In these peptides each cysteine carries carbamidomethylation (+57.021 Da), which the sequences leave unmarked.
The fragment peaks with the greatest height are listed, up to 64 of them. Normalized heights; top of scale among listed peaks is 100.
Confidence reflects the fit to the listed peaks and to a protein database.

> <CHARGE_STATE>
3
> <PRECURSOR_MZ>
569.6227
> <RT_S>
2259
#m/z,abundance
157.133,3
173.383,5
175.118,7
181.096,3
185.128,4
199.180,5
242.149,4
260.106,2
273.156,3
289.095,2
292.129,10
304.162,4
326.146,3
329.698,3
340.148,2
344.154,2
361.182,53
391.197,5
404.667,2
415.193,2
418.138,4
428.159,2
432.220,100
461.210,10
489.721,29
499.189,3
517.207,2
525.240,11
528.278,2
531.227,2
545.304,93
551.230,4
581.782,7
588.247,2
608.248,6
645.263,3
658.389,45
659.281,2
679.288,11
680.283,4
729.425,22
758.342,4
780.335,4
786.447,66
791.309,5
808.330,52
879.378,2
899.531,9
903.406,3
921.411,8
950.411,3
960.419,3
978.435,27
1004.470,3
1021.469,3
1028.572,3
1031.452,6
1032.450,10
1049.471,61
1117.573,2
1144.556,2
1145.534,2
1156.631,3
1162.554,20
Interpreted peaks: y1 +R (175.118), y2 +E (304.162), y3 +G (361.182), y3^2 (181.096), y4 +A (432.220), y5 +L (545.304), y5^2 (273.156), y6 +L (658.389), y6^2 (329.698), y7 +A (729.425), y8 +G (786.447), y9 +L (899.531), y10 +E (1028.572), y12 +GA (1156.631), b2 +YQ (292.129), b3 +V (391.197), b4 +C (551.230), b5 +G (608.248), b6 +A (679.288), b7 +E (808.330), b8 +L (921.411), b9 +G (978.435), b10 +A (1049.471), b11 +L (1162.554), y3-17 (344.154), y4-17 (415.193), y5-17 (528.278), b7-17 (791.309), b8-18 (903.406), b9-18 (960.419), b10-18 (1031.452), b10-17 (1032.450), b11-18 (1144.556), b11-17 (1145.534), a7 (780.335), internal-AL-28 (157.133), internal-AL (185.128), internal-LGA (242.149), internal-VC (260.106), internal-CGA (289.095), internal-CGAE (418.138)
Ranked matches:
1. YQVCGAELGALLAGER - secure, 99%
Theoretical neutral mass: 1705.8458 Da | Intensity explained: 86% | Cleavages seen: 14 of 15 | Order taken from the database: Y1-Q2

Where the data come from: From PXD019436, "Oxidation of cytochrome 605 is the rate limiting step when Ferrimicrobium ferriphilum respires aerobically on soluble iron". Taxon: Ferrimicrobium acidiphilum DSM 19497. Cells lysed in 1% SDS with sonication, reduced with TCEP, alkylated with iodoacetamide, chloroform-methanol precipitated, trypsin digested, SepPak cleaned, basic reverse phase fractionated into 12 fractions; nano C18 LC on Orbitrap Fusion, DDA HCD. Experimental condition: strain: DSM 19497; material: cells. The peptides result from digestion with trypsin. Peptides were fragmented with HCD and the spectra were recorded on Orbitrap Fusion.